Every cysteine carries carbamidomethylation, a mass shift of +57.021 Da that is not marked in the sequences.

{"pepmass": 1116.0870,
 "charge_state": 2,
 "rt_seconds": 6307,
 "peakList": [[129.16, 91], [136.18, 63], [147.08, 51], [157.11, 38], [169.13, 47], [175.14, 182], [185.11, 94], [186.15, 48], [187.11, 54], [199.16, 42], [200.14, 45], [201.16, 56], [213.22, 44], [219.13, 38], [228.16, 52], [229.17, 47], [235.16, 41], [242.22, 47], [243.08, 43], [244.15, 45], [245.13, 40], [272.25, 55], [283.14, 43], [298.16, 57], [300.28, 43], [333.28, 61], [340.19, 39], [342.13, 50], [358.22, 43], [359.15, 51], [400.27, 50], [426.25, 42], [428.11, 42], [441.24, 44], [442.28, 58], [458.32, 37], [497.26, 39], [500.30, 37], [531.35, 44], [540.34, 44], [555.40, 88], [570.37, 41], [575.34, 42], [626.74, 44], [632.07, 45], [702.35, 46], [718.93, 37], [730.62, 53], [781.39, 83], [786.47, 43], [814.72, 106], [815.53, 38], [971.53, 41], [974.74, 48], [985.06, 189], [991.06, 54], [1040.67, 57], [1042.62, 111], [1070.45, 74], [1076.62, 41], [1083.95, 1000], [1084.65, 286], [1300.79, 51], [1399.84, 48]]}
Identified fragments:
175.14	y_1 +R
531.35	y_5
730.62	y_8 +GAA
971.53	y_11 +GAL
1399.84	y_15
219.13	b_2 +FA
333.28	b_3 +N
575.34	b_5 +LE
157.11	y_1-H2O
228.16	y_2-H2O
300.28	y_3-NH3
201.16	b_2-H2O
814.72	b_8-H2O
1042.62	y_12 or b_10-H2O
Hits:
- FANLEVSAVEEAGALGAATLAAR (90%)
Modified residues: none
Formula: C97H159N27O33
Intensity explained: 19%

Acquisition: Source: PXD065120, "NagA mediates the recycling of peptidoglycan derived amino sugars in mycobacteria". Source species: Mycolicibacterium smegmatis. The sample was digested using trypsin. Spectra from Orbitrap Fusion. Expect fragment mass errors of up to 0.5 m/z.